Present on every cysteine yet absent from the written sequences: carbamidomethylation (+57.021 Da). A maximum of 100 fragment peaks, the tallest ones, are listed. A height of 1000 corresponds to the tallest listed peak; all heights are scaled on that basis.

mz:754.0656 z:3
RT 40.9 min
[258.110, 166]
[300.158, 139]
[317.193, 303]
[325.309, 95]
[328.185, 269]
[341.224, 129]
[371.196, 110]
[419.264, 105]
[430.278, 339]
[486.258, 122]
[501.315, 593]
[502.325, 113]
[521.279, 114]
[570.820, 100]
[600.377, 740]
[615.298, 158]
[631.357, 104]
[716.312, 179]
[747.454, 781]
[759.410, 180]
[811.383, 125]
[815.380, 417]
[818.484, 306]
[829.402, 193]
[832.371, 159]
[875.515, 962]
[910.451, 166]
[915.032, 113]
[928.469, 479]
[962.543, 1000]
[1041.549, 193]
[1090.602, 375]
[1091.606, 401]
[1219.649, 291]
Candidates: {"VLDSAEAELLEQSGAFVALAAR": "99%"}
PTMs: none; Chemical formula: C99H162N26O34; Calculated monoisotopic mass: 2259.1747 Da; Error: +0.1 ppm; Bonds covered: 15 of 21; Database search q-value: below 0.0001; Protein match: Amidohydrolase domain protein (MXAN_5118, Q1D251); Organism: Myxococcus xanthus; Neutral mass: 2259.175 Da; Order not fixed by the main ion series: V1-D3, S4-A5, A7-E8, A20-R22
Peaks accounted for: y10 = 962.54, y9 = 875.52, y7 = 747.45, y6 = 600.38, y5 = 501.32, b9 = 928.47, b8 = 815.38, y11 M+1 = 1091.61, y11 = 1090.60, y4 = 430.28, y8 = 818.48, y3 = 317.19, y12 = 1219.65, b3 = 328.19, b10 = 1041.55, b9-18 = 910.45, EQ internal = 258.11, b6 = 615.30, b5 = 486.26, LEQ internal = 371.20

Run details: The sample originates from Myxococcus xanthus DK 1622. Sample conditions: strain: DK1622 background; material: cells. Proteolytic enzyme: trypsin. Spectra were acquired by HCD fragmentation; the instrument was Orbitrap Exploris 480.